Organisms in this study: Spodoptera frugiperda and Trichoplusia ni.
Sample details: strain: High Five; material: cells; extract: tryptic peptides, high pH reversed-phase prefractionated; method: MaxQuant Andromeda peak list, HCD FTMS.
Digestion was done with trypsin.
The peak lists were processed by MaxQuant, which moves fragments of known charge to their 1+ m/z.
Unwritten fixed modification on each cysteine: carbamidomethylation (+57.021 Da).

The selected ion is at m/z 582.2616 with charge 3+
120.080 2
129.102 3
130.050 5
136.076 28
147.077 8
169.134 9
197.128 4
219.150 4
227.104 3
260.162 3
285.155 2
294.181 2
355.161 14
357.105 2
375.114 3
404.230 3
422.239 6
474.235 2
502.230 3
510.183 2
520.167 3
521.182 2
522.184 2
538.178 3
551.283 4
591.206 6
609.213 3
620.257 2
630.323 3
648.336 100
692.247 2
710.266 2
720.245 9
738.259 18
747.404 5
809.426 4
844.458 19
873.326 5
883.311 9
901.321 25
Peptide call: SN(+0.98)GDYAEYPVPEQFK (confidence 0.95)
Modifications: deamidation on N2
Molecular formula: C79H109N17O28
Explained intensity: 90%
Bond coverage: 10 of 14
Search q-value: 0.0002
Protein: Adenylyl cyclase-associated protein (LOC113502194, A0A7E5WFG4)
Measured neutral mass: 1743.763 Da
Residues the ladder does not order: S1-D4, F14-K15
Assignments:
immonium F	120.080
y1-H2O	129.102
immonium Y	136.076
int(PV-CO)	169.134
int(PV)	197.128
int(PE)	227.104
y2	294.181
int(PEQ)	355.161
b4-H2O	357.105
b4	375.114
y3-H2O	404.230
y3	422.239
int(PEQF)	502.230
a5	510.183
b5-H2O	520.167
b5	538.178
y4	551.283
b6-H2O	591.206
b6	609.213
y5-H2O	630.323
y5	648.336
a7	710.266
b7-H2O	720.245
b7	738.259
y6	747.404
y7	844.458
a8	873.326
b8-H2O	883.311
b8	901.321